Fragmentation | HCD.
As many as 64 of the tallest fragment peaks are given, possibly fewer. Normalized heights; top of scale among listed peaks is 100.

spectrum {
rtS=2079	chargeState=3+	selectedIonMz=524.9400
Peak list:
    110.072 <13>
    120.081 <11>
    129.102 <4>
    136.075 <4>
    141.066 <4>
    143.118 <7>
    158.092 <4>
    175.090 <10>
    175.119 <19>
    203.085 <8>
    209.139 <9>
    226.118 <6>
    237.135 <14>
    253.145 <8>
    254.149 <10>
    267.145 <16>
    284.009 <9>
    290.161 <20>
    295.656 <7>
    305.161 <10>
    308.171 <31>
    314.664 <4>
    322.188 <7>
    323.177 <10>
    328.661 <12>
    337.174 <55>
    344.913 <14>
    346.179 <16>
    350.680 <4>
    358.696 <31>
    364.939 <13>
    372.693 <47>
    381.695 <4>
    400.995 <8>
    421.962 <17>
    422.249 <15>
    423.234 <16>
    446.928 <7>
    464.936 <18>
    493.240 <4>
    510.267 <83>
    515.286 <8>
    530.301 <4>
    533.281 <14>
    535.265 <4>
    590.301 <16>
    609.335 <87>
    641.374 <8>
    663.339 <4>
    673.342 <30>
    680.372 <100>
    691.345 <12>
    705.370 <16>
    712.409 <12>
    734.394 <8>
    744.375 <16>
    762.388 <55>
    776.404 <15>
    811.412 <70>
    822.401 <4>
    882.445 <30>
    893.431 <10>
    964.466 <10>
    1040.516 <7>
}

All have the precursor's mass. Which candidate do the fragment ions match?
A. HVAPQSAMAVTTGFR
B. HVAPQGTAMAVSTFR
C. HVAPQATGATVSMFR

B. Ion types: b and y; matched: 13 for A, 21 for B and 11 for C.

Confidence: highly likely, 90%
Ions assigned: 680.372 is y6+, 609.335 is y5+, 510.267 is y4+, 811.412 is y7+, 762.388 is b8+, 337.174 is b7-H2O++, 372.693 is b8-H2O++, 308.171 is b3+, 673.342 is b7-H2O+, 882.445 is y8+, 290.161 is b3-H2O+, 175.119 is y1+, 267.145 is b5++, 590.301 is b6+, 346.179 is b7++, 744.375 is b8-H2O+, 423.234 is y3+, 533.281 is b5+, 237.135 is b2+, 110.072 is immonium H, 691.345 is b7+, 120.081 is immonium F, 964.466 is b10+, 175.090 is int AM-CO, 305.161 is y2-NH3+, 893.431 is b9+, 209.139 is a2+, 203.085 is int AM, 734.394 is a8+, 1040.516 is y10+, 322.188 is y2+, 295.656 is b6++, 226.118 is int PQ, 381.695 is b8++, 158.092 is y1-NH3+, 493.240 is y4-NH3+, 663.339 is y6-NH3+